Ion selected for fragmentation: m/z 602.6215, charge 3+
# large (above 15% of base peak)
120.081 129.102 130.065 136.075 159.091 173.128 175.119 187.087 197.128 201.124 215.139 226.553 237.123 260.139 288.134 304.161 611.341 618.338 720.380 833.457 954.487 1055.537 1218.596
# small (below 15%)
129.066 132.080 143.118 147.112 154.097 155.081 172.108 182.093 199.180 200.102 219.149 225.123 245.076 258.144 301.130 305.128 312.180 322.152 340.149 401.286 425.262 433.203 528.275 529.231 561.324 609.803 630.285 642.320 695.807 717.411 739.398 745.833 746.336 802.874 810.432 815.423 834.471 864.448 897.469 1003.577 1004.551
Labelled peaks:
159.09,imm(W)
175.12,y1
136.08,imm(Y)
1055.54,y9
954.49,y8
1218.60,y10
611.34,y4
312.18,y2
739.40,y5
425.26,y3
897.47,y7
810.43,y6
609.80,y10(2+)
301.13,b3
528.28,y9(2+)
Best match: GGWTWYTGSAQWLHR
Confidence: 99%
Runners-up: -
Mods: none
Elemental formula: C85H112N24O21
Calculated mass: 1804.8434 Da
Matched intensity: 37%
Order taken from the database: G1-W3, T4-W5

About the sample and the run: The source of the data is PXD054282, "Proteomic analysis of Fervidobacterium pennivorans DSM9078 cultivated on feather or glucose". The sample under study is from Fervidobacterium pennivorans DSM 9078. Conditions of this sample: strain: DSM 9078; genome: CP003260. The protein sample was treated with trypsin for digestion. The data come from Orbitrap Exploris 480.